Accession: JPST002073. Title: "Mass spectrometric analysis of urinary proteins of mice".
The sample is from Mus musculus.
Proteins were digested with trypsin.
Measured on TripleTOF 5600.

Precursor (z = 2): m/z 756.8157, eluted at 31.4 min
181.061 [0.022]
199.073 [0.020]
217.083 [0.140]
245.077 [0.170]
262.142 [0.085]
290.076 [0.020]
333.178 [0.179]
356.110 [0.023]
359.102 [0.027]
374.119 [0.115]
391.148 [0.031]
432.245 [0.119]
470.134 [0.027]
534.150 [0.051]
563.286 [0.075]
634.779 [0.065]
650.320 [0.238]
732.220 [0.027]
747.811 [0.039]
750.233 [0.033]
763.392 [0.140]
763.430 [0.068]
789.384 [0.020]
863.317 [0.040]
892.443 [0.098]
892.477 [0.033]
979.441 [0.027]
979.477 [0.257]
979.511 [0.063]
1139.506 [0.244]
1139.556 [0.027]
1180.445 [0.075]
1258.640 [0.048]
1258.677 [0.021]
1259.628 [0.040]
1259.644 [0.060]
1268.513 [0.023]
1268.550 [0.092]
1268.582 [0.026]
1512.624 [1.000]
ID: DEEC(+57.02)SELSMVADK - 99%
Elemental formula: C59H97N15O27S2; Intensity explained: 85%; Backbone bonds with an ion: 10 of 12; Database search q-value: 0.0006
Identified fragments:
217.083: a2
245.077: b2
262.142: y2
333.178: y3
356.110: b3-H2O
374.119: b3
432.245: y4
534.150: b4
563.286: y5
634.779: y11++
650.320: y6
732.220: b6-H2O
747.811: precursor-H2O++
750.233: b6
763.392: y7
863.317: b7
892.443: y8
979.477: y9
1139.506: y10
1180.445: b10
1268.550: y11
1512.624: precursor